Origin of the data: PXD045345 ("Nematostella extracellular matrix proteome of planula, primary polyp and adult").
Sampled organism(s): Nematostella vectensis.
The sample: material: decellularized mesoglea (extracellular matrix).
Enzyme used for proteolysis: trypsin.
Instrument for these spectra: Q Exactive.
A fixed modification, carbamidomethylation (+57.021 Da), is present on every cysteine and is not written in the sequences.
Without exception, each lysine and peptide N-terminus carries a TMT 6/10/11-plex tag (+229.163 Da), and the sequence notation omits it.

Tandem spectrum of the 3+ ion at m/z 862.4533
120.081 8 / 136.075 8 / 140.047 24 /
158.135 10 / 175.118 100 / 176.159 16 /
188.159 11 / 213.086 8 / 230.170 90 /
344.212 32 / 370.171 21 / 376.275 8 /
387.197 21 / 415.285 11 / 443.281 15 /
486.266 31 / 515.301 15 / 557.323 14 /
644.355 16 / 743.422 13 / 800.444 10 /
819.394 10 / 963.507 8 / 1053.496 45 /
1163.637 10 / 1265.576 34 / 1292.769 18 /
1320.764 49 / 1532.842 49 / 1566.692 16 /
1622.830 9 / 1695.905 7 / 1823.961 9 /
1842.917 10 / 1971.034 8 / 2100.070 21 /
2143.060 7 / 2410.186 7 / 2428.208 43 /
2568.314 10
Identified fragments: y1 = 175.118, y3 = 387.197, y4 = 486.266, y7 = 819.394, y9 = 1053.496, y11 = 1265.576, y12 = 1622.830, y14 = 1842.917, y17 = 2143.060, b1 = 344.212, b2 = 443.281, b3 = 557.323, b4 = 644.355, b5 = 743.422, b6 = 800.444, b7 = 963.507, b8 = 1320.764, b10 = 1532.842, b11 = 1695.905, b13 = 1823.961, b14 = 1971.034, b15 = 2100.070, y3-NH3 = 370.171, a2 = 415.285, a8 = 1292.769, internal PD = 213.086, imm(F) = 120.081, imm(Y) = 136.075, intact tag = 230.170
Possible identities: {"NVNSVGYKPDYAGFEVPDR": "99%"}
Modifications: only the fixed ones
Calculated monoisotopic mass: 2584.3327 Da
Explained intensity: 80%
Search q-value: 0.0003
Protein match: Hypoxanthine phosphoribosyltransferase (NEMVEDRAFT_v1g131270, A7STM7)
Position in protein: 158-176
Order taken from the database: P9-D10, P17-D18